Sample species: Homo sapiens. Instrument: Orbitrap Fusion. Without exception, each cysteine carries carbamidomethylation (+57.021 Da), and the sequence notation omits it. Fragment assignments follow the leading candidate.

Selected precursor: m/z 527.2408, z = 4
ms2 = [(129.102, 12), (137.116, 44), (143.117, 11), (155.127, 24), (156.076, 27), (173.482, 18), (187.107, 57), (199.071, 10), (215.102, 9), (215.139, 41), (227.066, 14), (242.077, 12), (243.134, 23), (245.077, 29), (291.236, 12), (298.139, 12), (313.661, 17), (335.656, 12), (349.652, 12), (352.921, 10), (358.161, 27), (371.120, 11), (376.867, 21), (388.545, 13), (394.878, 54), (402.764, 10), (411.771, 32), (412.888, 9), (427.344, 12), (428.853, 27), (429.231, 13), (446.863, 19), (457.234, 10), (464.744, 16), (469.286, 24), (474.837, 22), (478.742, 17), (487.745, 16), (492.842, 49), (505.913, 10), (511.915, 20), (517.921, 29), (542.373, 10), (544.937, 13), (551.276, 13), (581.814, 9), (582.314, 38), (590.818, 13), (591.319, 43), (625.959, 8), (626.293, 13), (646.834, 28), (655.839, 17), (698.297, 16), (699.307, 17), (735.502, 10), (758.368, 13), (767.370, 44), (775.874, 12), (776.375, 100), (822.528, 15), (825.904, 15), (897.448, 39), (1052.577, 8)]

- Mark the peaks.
  155.127 y1
291.236 y2
427.344 y3
143.117 y3 3+
542.373 y4
735.502 y6
822.528 y7
411.771 y7 2+
469.286 y8 2+
1052.577 y9
591.319 y10 2+
655.839 y11 2+
243.134 b2
358.161 b3
457.234 b4
137.116 y1-H2O
402.764 y7-H2O 2+
582.314 y10-H2O 2+
646.834 y11-H2O 2+
776.375 y14-H3PO4 2+
825.904 y15-H3PO4 2+
698.297 b7-H3PO4
215.139 a2
429.231 a4

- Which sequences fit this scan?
  * IEDVGS(+79.97)DEEDDSGK(+8.01)DK(+8.01)K(+8.01)K(+8.01)	0.99

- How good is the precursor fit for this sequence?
  The theoretical m/z is 527.2412, which gives an error of -0.7 ppm.

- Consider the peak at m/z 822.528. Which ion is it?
  m/z 822.528 is identified as y7, representing the last 7 residues (SGKDKKK), charge 1+.

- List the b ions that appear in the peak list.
  b2, b3 and b4.